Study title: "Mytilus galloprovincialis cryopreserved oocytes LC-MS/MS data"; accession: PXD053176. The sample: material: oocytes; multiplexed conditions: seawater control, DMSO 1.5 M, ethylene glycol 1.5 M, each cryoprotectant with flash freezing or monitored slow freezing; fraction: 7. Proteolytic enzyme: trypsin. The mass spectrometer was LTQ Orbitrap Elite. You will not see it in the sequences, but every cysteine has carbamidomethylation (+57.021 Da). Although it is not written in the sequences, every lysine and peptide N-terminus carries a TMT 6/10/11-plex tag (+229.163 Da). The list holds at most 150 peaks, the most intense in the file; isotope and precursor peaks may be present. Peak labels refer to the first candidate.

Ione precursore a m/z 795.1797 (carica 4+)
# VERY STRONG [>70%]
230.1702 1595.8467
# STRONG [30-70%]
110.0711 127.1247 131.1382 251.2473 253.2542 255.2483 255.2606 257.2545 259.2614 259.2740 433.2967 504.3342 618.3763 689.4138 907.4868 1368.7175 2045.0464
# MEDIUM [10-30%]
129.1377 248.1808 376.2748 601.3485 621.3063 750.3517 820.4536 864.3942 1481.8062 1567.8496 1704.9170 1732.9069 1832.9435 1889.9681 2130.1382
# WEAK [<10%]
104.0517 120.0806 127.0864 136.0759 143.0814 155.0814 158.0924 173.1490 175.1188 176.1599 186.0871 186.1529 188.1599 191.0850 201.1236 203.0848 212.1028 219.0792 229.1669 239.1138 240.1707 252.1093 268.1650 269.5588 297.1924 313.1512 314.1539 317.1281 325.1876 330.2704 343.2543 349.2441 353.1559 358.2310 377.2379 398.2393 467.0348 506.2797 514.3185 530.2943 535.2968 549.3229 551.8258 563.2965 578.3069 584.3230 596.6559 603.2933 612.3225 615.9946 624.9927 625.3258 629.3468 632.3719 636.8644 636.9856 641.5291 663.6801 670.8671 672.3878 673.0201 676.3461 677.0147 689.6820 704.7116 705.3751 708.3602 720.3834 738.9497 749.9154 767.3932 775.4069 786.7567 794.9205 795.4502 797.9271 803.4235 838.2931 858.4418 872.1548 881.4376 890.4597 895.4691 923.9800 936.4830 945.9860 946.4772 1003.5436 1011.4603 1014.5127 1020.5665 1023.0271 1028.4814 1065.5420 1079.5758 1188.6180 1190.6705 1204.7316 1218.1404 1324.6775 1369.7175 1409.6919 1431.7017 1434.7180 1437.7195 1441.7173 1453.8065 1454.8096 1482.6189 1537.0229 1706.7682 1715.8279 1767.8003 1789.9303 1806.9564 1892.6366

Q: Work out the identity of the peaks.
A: 104.0517 immonium M; 110.0711 immonium H; 120.0806 immonium F; 127.0864 int(GP-CO); 127.1247 reporter; 129.1377 reporter; 131.1382 reporter; 155.0814 int(GP); 158.0924 int(AN-CO); 186.0871 int(AN); 191.0850 int(SM-CO); 201.1236 int(LS); 203.0848 int(MA); 212.1028 int(GPG); 219.0792 int(SM); 230.1702 cleaved tag; 239.1138 int(HT); 252.1093 int(NH); 268.1650 int(PGI); 313.1512 int(TGPG); 314.1539 int(TGPG)+i; 317.1281 int(MAN); 325.1876 int(GPGI); 349.2441 a1; 353.1559 int(NHT); 376.2748 y1; 377.2379 b1; 433.2967 y2; 504.3342 y3; 506.2797 b2; 578.3069 b10(3+); 601.3485 y4-NH3; 603.2933 b3-H2O; 618.3763 y4; 621.3063 b3; 672.3878 y5-NH3; 676.3461 b7-NH3(2+); 689.4138 y5; 750.3517 b4; 786.7567 b17(3+); 803.4235 y6-NH3; 820.4536 y6; 858.4418 b10-NH3(2+); 864.3942 b5; 890.4597 y7-NH3; 907.4868 y7; 945.9860 b12(2+); 1003.5436 y8-NH3; 1011.4603 b6; 1014.5127 b14-NH3(2+); 1020.5665 y8; 1023.0271 b14(2+); 1079.5758 b15(2+); 1190.6705 y10; 1368.7175 b7; 1369.7175 b7+i; 1453.8065 a8; 1454.8096 a8+i; 1481.8062 b8; 1567.8496 a9; 1595.8467 b9; 1704.9170 a10; 1732.9069 b10; 2045.0464 b14

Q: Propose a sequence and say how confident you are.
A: FEDENFKLNHTGPGILSMANAGK
Assignment confidence: confident
Alternatives: none close

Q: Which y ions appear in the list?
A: y1, y2, y3, y4, y5, y6, y7, y8 and y10.

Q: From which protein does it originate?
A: Peptidyl-prolyl cis-trans isomerase (MGAL_10B026660, A0A8B6BIH5), residues 97 to 119.

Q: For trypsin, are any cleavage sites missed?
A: 1 found, after K7.

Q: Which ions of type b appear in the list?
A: b1, b2, b3, b4, b5, b6, b7, b8, b9, b10, b12, b14, b15 and b17.